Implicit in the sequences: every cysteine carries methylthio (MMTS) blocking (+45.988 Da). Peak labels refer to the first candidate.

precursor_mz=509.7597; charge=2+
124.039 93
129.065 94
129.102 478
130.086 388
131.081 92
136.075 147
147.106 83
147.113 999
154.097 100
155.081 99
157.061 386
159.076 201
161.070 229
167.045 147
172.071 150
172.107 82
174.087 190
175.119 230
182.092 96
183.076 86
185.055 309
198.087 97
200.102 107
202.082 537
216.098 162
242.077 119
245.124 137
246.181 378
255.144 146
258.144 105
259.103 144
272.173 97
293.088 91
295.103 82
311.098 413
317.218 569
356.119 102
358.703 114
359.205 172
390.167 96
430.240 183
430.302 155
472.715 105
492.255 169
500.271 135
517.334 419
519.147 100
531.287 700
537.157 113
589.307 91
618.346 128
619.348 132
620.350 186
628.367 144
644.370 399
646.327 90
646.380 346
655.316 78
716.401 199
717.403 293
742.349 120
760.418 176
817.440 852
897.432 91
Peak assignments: 147.113: y1 | 246.181: y2 | 317.218: y3 | 430.302: y4 | 517.334: y5 | 646.380: y6 | 760.418: y7 | 817.440: y8 | 202.082: b2 | 259.103: b3 | 129.102: y1-18 | 130.086: y1-17 | 628.367: y6-18 | 185.055: b2-17 | 242.077: b3-17 | 356.119: b4-17 | 174.087: a2 | 172.071: internal-NG
Hits: {"SNGNESIAVK": "99%"}
Modifications: none | Chemical formula: C41H71N13O17 | Monoisotopic mass: 1017.5091 Da | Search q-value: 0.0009 | Protein match: UDP-glucose 4,6-dehydratase (AXG93_4666s1170, A0A176W4M3) | Precursor neutral mass: 1017.505 Da | Order taken from the database: S1-N2

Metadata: The sample was obtained from Marchantia polymorpha. Digestion enzyme: trypsin. Spectra were recorded on Orbitrap Exploris 480 using HCD fragmentation.